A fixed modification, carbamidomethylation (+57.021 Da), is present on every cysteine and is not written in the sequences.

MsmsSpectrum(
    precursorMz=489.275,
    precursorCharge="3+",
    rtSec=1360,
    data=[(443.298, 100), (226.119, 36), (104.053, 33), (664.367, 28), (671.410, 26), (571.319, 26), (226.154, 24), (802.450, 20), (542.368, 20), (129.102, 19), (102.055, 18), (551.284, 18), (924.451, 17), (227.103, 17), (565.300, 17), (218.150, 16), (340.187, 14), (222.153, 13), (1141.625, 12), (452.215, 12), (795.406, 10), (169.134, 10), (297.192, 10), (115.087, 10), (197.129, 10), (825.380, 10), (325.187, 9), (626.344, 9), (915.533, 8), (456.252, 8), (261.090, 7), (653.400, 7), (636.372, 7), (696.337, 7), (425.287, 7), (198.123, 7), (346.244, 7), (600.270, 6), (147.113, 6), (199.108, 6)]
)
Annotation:
- 147.113: y1 +K
- 218.150: y2 +A
- 346.244: y3 +K
- 443.298: y4 +P
- 222.153: y4²⁺
- 542.368: y5 +V
- 671.410: y6 +E
- 802.450: y7 +M
- 915.533: y8 +I
- 1141.625: y10 +PE
- 571.319: y10²⁺
- 456.252: y12³⁺ +PQ
- 197.129: b2 +VP
- 325.187: b3 +Q
- 551.284: b5 +PE
- 664.367: b6 +I
- 795.406: b7 +M
- 924.451: b8 +E
- 129.102: y1-H2O
- 425.287: y4-H2O
- 653.400: y6-H2O
- 626.344: y11-H2O²⁺
- 169.134: a2
- 297.192: a3
- 636.372: a6
- 198.123: int(PQ-CO)
- 199.108: int(PE-CO)
- 226.119: int(PQ)
- 226.154: int(PK)
- 227.103: int(PE)
- 261.090: int(ME)
- 340.187: int(PEI)
- 452.215: int(PQPE)
- 565.300: int(PQPEI)
- 600.270: int(PEIME)
- 696.337: int(PQPEIM)
- 102.055: imm E
- 104.053: imm M
Peptide matches: {"VPQPEIMEVPKAK": "very high"}
PTMs: none | Backbone bonds with an ion: 11 of 12 | Measured neutral mass: 1464.803 Da | Stretches of unproven order: P4-E5

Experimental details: This sample is of Homo sapiens origin. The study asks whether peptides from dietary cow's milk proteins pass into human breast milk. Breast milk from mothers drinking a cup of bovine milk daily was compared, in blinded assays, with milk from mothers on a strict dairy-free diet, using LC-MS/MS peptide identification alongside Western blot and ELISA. Sample details: material: breast milk. Fragmentation | HCD.